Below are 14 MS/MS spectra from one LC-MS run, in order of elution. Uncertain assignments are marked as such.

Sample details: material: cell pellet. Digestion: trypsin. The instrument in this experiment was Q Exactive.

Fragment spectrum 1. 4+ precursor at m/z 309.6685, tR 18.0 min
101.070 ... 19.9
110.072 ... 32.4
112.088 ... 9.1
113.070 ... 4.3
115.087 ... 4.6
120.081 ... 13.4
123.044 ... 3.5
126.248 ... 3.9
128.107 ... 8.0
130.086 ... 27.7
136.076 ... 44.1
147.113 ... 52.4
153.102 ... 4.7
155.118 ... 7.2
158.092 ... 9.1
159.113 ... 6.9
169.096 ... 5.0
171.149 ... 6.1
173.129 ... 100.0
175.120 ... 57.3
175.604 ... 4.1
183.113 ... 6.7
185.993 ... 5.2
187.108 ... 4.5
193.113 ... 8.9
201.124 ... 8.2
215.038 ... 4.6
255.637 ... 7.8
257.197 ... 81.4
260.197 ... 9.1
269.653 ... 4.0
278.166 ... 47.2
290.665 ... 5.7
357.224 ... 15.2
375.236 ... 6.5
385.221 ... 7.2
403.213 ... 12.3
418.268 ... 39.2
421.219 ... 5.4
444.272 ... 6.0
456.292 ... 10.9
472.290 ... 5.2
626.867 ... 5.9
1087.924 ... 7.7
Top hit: unassigned
Observed mass: 1234.645 Da

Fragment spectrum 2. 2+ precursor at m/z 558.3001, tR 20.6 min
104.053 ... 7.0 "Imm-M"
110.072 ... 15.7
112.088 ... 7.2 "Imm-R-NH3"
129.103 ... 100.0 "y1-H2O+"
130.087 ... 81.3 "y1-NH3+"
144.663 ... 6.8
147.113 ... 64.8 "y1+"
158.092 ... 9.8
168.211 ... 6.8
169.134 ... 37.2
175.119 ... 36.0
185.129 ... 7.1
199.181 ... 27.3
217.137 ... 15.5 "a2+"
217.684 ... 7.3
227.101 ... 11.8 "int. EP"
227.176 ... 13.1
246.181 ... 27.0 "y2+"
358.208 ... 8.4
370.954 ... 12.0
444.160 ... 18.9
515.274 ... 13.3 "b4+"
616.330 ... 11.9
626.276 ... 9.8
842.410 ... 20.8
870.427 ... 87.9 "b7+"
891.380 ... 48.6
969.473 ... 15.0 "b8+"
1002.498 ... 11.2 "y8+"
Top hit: LMNREPEVK
Certainty: 75%
Observed mass: 1114.586 Da

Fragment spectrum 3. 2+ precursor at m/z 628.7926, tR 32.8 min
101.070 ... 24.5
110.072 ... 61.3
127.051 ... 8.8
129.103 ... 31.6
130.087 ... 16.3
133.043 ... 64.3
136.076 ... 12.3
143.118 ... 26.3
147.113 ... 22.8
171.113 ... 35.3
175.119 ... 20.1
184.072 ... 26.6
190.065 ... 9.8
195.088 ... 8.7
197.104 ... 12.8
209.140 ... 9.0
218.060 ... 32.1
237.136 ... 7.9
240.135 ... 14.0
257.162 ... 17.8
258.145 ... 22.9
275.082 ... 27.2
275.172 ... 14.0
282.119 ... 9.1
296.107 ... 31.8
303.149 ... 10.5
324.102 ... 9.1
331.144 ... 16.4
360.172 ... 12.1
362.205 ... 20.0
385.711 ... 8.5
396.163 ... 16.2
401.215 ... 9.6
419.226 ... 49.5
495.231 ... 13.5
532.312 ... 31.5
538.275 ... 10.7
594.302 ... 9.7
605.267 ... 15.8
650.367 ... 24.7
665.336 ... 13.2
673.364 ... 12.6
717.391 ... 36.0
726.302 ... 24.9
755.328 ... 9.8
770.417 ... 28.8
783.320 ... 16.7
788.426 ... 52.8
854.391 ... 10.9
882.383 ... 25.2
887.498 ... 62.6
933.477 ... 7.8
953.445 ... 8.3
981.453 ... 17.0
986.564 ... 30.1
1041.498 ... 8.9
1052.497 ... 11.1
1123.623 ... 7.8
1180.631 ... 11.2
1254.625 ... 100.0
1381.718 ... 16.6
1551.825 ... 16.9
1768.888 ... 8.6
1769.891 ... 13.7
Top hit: no confident match
Observed mass: 1255.571 Da
Some peaks fit a peptide that may have been co-isolated: IGC[Carbamidomethyl]GINSGHVVAGQIGSQK, charge 3, m/z 627.99; its peaks: 147.113 (y1+), 171.113 (b2+), 275.172 (y2+), 331.144 (b3+), 362.205 (y3+), 419.226 (y4+), 532.312 (y5+), 717.391 (y7+), 788.426 (y8+), 887.498 (y9+), 986.564 (y10+), 1123.623 (y11+), 1381.718 (y14+), 1551.825 (y16+)

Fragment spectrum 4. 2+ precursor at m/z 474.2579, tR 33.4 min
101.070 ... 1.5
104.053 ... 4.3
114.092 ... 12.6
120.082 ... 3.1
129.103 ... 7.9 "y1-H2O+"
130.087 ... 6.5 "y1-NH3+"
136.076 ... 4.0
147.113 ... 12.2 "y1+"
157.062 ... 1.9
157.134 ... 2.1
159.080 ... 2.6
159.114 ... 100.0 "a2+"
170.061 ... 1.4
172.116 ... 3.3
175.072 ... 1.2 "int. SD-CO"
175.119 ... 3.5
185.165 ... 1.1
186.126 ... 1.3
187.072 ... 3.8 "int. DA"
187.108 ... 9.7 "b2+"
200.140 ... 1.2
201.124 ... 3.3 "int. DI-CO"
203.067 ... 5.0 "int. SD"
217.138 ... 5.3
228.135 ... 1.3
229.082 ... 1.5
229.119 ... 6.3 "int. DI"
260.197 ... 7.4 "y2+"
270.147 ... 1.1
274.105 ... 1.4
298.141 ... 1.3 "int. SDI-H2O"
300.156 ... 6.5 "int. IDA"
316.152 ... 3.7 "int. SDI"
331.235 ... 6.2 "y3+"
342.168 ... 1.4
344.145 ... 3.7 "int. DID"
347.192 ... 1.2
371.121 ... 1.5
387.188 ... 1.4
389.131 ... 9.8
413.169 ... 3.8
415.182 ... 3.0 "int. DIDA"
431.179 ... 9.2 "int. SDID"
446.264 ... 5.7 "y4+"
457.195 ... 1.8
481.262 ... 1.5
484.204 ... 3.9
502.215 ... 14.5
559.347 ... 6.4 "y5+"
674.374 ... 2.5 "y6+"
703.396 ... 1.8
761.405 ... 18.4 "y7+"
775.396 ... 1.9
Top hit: SVSDIDAIK
Certainty: 99%
Mods: none
Precursor error: +4.3 ppm
Matched intensity: 70%
Protein match: Rhodanese domain-containing protein (HMPREF9195_01707, A0AA87NT87)
Observed mass: 946.501 Da

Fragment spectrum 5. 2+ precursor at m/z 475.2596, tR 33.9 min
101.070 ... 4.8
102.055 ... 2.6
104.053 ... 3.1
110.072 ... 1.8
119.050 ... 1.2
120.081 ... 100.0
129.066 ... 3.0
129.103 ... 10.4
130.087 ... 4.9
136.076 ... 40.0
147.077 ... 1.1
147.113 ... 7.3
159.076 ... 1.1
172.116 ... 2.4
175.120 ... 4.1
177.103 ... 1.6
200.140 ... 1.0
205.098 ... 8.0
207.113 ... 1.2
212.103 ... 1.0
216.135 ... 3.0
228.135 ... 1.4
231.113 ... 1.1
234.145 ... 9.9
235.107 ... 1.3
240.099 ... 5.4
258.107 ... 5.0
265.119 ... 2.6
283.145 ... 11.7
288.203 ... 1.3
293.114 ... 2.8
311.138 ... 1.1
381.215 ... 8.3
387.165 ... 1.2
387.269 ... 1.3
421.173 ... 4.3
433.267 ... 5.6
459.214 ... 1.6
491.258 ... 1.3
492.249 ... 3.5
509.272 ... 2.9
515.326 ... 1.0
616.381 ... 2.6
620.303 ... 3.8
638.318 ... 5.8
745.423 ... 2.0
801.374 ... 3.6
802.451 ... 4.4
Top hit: no confident match
Observed mass: 948.505 Da

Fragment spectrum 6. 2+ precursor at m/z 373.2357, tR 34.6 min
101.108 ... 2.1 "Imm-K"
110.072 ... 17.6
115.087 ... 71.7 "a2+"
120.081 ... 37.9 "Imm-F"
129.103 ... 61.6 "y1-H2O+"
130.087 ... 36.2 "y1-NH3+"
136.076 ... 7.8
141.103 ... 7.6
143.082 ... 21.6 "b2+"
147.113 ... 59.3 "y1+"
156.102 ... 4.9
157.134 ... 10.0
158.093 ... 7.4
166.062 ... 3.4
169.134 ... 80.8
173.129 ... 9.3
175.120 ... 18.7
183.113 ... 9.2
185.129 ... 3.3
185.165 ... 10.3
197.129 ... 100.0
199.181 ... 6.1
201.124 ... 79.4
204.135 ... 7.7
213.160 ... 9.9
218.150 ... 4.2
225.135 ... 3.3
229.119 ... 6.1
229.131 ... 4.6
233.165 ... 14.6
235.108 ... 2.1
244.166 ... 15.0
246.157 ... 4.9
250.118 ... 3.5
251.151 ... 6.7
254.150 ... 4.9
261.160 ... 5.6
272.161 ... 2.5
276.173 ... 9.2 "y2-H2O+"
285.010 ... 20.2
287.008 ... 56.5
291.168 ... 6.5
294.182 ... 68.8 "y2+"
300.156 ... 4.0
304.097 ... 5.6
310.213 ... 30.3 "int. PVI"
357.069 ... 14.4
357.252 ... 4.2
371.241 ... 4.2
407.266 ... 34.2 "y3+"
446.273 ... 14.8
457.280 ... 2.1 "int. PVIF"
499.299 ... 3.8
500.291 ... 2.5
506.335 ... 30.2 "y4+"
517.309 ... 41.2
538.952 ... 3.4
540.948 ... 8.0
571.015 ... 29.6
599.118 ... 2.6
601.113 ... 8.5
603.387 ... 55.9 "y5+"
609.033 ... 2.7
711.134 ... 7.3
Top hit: AAPVIFK
Certainty: 85%
Mods: none
Precursor error: +4.6 ppm
Matched intensity: 42%
Protein match: Uncharacterized protein (HMPREF9195_00382, A0AA87TFM0)
Observed mass: 744.457 Da

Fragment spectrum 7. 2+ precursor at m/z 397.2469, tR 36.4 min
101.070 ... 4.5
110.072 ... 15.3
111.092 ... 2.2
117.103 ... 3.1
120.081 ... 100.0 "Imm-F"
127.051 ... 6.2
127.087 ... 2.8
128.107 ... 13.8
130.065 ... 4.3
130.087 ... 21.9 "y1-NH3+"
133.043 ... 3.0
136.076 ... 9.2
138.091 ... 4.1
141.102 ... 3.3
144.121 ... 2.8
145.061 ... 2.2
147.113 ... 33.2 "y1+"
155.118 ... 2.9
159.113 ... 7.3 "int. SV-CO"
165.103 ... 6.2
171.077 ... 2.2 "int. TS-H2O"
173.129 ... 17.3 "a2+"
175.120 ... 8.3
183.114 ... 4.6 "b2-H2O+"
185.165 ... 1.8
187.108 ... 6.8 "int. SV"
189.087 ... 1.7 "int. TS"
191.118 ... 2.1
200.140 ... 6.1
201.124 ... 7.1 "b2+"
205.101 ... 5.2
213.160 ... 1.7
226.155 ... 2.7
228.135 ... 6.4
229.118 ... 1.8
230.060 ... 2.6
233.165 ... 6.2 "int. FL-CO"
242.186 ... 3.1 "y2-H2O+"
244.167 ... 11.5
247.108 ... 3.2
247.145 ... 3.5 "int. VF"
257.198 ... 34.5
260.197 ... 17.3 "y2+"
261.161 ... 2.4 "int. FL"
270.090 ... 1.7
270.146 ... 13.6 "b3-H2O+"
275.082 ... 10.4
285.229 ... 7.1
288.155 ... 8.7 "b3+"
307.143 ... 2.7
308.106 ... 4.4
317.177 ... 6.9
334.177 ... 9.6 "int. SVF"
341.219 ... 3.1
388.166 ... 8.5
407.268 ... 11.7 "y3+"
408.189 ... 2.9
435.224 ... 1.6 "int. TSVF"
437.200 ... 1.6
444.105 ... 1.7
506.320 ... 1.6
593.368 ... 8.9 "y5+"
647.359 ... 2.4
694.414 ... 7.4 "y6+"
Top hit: VTSVFLK
Certainty: 90%
Mods: none
Precursor error: +5.9 ppm
Matched intensity: 56%
Protein match: AAA+ ATPase domain-containing protein (HMPREF9195_01065, A0AA87TGP7)
Observed mass: 792.479 Da

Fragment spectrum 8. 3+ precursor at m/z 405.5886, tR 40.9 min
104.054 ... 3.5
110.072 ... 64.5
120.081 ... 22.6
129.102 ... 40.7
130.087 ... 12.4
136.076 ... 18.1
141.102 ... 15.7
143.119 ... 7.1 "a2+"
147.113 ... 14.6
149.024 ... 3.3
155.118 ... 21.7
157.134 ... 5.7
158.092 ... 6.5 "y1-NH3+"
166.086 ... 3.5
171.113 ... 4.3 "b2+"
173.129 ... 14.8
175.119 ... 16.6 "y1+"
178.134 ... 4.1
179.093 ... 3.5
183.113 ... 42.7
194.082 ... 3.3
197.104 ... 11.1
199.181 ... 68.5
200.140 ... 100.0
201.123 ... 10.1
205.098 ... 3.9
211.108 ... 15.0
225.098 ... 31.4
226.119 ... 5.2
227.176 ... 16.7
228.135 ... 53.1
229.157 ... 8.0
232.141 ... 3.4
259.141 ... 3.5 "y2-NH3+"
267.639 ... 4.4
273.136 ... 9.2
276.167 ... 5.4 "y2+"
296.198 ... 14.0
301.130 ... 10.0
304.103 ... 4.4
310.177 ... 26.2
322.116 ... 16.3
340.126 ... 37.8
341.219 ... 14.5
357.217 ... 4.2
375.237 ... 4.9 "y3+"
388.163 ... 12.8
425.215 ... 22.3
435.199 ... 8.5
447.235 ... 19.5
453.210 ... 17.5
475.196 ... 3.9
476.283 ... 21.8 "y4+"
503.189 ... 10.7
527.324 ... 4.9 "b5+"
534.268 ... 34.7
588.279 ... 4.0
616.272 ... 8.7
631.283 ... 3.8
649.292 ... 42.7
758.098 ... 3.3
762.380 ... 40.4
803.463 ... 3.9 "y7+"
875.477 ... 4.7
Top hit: VAIKDIVTVTR
Certainty: 90%
Mods: none
Precursor error: +3.7 ppm
Matched intensity: 7%
Protein match: PSP1 C-terminal domain-containing protein (HMPREF9195_01338, A0AA87NSX4)
Observed mass: 1213.744 Da
Probable second peptide in the scan: ILNIIDSHYK, charge 3, m/z 405.90; its peaks: 147.113 (y1+), 227.176 (b2+), 310.177 (y2+), 341.219 (b3+), 447.235 (y3+), 534.268 (y4+), 649.292 (y5+), 762.380 (y6+)

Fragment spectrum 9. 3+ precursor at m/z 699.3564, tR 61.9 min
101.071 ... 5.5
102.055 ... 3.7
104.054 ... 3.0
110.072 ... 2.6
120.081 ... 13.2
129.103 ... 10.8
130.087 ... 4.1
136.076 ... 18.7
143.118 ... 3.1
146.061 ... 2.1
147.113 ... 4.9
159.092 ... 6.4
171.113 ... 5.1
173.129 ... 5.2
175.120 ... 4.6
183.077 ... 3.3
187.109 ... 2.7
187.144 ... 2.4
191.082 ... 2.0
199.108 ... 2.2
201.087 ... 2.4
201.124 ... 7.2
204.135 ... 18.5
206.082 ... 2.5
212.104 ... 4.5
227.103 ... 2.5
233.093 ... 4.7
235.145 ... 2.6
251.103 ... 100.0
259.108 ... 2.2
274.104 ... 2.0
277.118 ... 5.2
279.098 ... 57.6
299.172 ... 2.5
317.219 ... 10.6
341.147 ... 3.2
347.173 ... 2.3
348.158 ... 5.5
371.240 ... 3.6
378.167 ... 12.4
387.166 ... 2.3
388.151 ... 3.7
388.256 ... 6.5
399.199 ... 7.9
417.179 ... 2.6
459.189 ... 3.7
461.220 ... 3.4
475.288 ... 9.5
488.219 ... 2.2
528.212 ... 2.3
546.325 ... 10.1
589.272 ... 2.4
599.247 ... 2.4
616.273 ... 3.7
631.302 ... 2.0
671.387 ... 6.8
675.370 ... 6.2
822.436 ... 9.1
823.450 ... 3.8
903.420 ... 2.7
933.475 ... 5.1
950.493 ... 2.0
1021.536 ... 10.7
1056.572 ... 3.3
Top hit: no peptide assigned
Observed mass: 2095.047 Da
Some peaks fit a peptide that may have been co-isolated: DYVAQFEASALGK, charge 2, m/z 699.85; its peaks: 147.113 (y1+), 204.135 (y2+), 279.098 (b2+), 317.219 (y3+), 378.167 (b3+), 388.256 (y4+), 475.288 (y5+), 546.325 (y6+), 675.370 (y7+), 822.436 (y8+), 950.493 (y9+), 1021.536 (y10+)

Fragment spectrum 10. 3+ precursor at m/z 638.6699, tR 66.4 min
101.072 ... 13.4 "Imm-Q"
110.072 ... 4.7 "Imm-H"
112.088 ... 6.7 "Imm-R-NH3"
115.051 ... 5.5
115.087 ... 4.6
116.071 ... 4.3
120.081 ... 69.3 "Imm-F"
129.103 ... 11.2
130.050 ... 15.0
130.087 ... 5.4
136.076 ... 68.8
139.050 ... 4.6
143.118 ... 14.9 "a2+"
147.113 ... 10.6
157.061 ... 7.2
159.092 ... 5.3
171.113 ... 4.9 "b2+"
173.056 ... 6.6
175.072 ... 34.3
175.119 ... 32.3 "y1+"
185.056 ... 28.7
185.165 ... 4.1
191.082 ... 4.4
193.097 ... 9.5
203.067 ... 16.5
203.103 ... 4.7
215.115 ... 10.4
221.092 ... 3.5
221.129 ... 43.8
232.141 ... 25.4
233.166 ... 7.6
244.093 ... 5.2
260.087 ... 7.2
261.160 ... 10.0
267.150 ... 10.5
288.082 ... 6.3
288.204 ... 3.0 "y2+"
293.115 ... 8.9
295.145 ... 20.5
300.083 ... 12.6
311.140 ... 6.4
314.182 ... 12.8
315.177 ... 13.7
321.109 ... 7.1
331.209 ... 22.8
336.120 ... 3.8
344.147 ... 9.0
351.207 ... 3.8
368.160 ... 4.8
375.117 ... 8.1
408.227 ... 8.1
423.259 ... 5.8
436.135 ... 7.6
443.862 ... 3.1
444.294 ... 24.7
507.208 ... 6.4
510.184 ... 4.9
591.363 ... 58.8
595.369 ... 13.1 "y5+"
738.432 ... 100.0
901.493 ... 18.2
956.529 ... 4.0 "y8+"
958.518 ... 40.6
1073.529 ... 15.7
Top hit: AVGDQLTC[Carbamidomethyl]IFVDHGLLR
Certainty: 40%
Observed mass: 1912.988 Da
Probable second peptide in the scan: DSDGYFFIVGR, charge 2, m/z 638.31; its peaks: 203.067 (b2+), 232.141 (y2+), 331.209 (y3+), 375.117 (b4+), 444.294 (y4+), 591.363 (y5+), 738.432 (y6+), 901.493 (y7+), 958.518 (y8+)

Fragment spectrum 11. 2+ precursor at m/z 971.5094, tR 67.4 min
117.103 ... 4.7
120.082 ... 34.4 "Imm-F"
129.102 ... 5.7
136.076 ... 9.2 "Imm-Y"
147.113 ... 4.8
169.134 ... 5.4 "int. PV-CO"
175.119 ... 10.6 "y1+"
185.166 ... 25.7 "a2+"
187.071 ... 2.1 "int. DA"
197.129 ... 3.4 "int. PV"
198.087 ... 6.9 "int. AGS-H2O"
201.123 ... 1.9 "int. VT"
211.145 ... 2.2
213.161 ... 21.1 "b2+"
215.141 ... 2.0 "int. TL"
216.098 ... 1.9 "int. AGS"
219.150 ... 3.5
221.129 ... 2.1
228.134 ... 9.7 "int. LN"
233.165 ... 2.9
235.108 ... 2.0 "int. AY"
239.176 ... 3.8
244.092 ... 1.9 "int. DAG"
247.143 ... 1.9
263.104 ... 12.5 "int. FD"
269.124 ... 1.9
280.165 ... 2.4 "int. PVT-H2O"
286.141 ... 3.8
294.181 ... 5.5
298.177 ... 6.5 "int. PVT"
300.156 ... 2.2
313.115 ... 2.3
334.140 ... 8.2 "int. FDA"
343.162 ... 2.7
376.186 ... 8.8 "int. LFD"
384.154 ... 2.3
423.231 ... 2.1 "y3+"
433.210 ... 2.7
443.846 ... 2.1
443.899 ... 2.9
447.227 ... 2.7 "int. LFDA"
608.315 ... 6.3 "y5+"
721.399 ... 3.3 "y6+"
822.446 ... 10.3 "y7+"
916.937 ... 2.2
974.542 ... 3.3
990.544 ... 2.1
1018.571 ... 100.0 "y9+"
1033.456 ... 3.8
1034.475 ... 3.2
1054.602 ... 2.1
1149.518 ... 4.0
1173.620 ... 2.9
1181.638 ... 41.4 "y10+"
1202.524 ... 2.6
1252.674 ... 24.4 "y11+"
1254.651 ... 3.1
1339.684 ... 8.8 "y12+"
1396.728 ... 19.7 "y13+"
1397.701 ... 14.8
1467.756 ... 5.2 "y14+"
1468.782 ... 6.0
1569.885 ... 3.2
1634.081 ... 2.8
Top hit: VLFDAGSAYPVTLNATFR
Certainty: 98%
Mods: none
Precursor error: +2.4 ppm
Matched intensity: 78%
Protein match: HTH cro/C1-type domain-containing protein (HMPREF9195_02266, A0AA87TE20)
Observed mass: 1941.004 Da

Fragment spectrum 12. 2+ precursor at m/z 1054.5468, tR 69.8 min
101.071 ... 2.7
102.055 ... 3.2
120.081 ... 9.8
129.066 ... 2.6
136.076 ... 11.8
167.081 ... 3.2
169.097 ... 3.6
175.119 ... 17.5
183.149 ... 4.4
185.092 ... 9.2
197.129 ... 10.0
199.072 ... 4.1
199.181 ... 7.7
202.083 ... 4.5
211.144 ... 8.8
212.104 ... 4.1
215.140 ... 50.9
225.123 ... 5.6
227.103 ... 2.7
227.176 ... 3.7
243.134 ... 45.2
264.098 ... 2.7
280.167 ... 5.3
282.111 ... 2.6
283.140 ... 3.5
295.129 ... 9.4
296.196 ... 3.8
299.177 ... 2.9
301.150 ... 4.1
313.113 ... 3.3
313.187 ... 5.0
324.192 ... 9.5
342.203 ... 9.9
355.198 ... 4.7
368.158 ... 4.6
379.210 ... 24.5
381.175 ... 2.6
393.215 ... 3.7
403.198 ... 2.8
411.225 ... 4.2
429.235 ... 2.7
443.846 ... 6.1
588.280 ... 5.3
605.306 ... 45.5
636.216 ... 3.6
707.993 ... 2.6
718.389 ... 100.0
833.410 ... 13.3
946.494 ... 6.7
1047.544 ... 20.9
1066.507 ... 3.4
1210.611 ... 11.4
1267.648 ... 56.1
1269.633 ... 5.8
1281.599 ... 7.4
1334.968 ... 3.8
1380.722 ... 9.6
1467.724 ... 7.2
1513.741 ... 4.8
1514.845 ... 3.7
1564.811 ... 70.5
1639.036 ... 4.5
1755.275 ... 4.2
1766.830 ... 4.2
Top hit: no peptide assigned
Observed mass: 2107.079 Da

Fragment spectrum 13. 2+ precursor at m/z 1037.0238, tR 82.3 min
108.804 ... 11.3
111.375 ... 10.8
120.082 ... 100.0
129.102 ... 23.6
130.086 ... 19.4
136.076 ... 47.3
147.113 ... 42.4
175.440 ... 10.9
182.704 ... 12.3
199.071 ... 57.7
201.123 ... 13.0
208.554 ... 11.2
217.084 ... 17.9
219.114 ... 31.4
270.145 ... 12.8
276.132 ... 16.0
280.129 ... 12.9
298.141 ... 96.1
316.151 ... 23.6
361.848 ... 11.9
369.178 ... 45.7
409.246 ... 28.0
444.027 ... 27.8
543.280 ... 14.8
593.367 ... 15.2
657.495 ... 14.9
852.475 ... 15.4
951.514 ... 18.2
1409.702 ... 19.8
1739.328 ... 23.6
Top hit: unassigned
Observed mass: 2072.033 Da

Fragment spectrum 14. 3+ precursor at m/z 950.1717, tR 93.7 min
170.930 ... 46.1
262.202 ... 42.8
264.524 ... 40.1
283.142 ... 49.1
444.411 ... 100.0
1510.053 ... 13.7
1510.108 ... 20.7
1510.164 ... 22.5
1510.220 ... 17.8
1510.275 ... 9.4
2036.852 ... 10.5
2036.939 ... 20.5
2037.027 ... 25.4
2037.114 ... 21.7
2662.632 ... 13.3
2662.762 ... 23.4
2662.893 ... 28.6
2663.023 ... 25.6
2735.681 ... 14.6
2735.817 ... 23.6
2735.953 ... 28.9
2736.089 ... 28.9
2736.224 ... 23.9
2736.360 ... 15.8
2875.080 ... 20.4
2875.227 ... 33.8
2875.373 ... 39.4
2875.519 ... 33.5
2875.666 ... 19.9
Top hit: no confident match
Observed mass: 2847.493 Da